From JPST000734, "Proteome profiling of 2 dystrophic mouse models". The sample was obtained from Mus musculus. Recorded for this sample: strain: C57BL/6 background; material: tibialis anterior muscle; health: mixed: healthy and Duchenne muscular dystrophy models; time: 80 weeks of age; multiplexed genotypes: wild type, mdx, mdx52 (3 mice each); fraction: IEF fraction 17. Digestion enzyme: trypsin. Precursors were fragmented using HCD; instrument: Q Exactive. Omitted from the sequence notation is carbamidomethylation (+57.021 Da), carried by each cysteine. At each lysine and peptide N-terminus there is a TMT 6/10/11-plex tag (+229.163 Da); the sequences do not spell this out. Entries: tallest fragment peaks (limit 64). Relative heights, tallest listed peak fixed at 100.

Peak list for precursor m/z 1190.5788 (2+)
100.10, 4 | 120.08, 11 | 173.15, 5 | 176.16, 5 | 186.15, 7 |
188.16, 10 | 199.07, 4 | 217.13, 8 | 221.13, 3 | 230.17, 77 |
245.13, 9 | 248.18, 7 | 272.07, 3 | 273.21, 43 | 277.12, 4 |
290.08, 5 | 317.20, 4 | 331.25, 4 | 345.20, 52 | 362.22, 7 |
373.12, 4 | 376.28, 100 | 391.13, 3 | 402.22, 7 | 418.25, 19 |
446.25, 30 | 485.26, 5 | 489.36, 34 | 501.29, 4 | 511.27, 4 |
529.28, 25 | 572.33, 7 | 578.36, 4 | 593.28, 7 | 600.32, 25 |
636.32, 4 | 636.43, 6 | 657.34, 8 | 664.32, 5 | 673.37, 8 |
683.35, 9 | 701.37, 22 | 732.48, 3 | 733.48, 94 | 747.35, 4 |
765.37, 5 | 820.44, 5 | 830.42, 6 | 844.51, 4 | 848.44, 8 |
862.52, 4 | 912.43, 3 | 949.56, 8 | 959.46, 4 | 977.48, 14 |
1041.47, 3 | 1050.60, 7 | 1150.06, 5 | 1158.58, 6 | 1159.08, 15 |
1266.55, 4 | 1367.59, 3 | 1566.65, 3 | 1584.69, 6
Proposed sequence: DTM[+15.9949]ATFECETSEPFIK
Conf.: very strong
Competing matches: none
Elemental formula: C98[13C]8H164N20[15N]2O35S2
Calculated mass: 2379.1380 Da
Intensity explained: 77%
Bonds covered: 14 of 15
From protein: Titin (Ttn, A2ASS6)
Neutral mass: 2379.143 Da
Order not fixed by the main ion series: C8-E9
Ions assigned: 376.28 [y1 +K], 489.36 [y2 +I], 636.43 [y3 +F], 733.48 [y4 +P], 862.52 [y5 +E], 949.56 [y6 +S], 1050.60 [y7 +T], 345.20 [b1 +D], 446.25 [b2 +T], 593.28 [b3 +M[+15.9949]], 664.32 [b4 +A], 765.37 [b5 +T], 912.43 [b6 +F], 1041.47 [b7 +E], 844.51 [y5-18], 529.28 [b3-64], 600.32 [b4-64], 701.37 [b5-64], 747.35 [b5-18], 848.44 [b6-64], 977.48 [b7-64], 1266.55 [b9-64], 1367.59 [b10-64], 317.20 [a1], 418.25 [a2], 636.32 [a4], 1158.58 [p-64(2+)], 217.13 [PF-28 internal], 245.13 [PF internal], 272.07 [EC-18 internal], 277.12 [FE internal], 290.08 [EC internal], 373.12 [CET-18 internal], 391.13 [CET internal], 120.08 [F immonium], 230.17 [cleaved tag], 1159.08 [p-64(2+) isotope]